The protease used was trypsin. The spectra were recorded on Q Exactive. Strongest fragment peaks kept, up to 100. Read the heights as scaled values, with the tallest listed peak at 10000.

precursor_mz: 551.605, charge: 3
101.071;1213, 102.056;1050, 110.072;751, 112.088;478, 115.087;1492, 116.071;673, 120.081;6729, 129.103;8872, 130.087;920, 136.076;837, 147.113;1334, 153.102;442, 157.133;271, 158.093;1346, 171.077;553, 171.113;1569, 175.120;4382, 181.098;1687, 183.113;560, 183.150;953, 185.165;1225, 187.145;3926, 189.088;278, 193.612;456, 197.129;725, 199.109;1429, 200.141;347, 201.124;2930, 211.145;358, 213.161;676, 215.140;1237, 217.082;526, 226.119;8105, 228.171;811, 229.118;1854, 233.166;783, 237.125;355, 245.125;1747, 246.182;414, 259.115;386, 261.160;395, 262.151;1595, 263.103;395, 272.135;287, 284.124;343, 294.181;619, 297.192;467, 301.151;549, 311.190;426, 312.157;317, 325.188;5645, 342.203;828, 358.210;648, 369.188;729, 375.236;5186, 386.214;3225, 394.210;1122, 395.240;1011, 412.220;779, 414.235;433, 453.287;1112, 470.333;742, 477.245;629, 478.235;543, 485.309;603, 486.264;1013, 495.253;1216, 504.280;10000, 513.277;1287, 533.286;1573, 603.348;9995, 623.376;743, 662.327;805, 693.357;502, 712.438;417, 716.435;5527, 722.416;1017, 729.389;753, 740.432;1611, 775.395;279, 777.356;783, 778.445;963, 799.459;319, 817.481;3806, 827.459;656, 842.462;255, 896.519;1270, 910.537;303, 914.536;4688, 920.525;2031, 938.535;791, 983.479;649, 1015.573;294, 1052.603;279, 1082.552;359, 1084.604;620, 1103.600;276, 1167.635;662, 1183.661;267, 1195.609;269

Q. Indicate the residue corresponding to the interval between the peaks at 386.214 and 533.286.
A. Taking the difference yields 147.072, in agreement with phenylalanine (F), residue mass 147.068.

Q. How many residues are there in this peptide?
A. It has 14 residues.

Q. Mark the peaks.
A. y1 = 175.12; y3 = 386.21; y3^2+ = 193.61; y4 = 533.29; y5 = 662.33; y6 = 777.36; b3 = 301.15; b4 = 414.24; b7 = 775.40; y1-NH3 = 158.09; y2-NH3 = 272.14; y3-NH3 = 369.19; b3-NH3 = 284.12; b4-NH3^2+ = 199.11; immonium E = 102.06; immonium R-NH3 = 112.09; immonium F = 120.08

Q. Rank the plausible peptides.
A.
1. KGDIVFDTDEFPNR [very strong, 99%]

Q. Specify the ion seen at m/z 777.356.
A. mz=777.356; ion=y6; description=the last 6 residues (DEFPNR), charge 1+